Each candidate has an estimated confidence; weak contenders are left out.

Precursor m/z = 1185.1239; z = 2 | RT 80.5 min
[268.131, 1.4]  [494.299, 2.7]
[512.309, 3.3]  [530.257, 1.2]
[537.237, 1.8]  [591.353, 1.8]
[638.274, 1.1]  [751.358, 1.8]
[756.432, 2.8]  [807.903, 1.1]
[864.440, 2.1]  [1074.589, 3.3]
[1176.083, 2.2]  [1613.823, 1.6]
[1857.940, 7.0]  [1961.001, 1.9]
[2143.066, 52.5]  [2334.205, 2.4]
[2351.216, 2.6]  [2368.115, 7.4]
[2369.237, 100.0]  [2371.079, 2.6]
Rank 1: IIPSTPFPQEGQPLILTC[Propionamide]ESK
Estimated probability: 0.90
Lower-ranked matches: none
Mods: propionamide on C18 | Mass error: -0.7 ppm | Explained intensity: 89% | Bond coverage: 8 of 20 | Species: Homo sapiens | Observed mass: 2368.233 Da | Order taken from the database: P3-T5, P6-F7, P8-Q12, P13-L14, C18-K21
Identified fragments:
[268.131, 1.4][?]  [494.299, 2.7][b5-H2O]
[512.309, 3.3][b5]  [530.257, 1.2][internal PSTPF]
[537.237, 1.8][y4]  [591.353, 1.8][b6-H2O]
[638.274, 1.1][y5]  [751.358, 1.8][y6]
[756.432, 2.8][b7]  [807.903, 1.1][?]
[864.440, 2.1][y7]  [1074.589, 3.3][y9]
[1176.083, 2.2][?]  [1613.823, 1.6][y14]
[1857.940, 7.0][y16]  [1961.001, 1.9][?]
[2143.066, 52.5][y19]  [2334.205, 2.4][?]
[2351.216, 2.6][?]  [2368.115, 7.4][?]
[2369.237, 100.0][parent]  [2371.079, 2.6][?]

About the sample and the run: The sample comes from Homo sapiens. The proteins had been digested by trypsin. The instrument in this experiment was timsTOF Pro.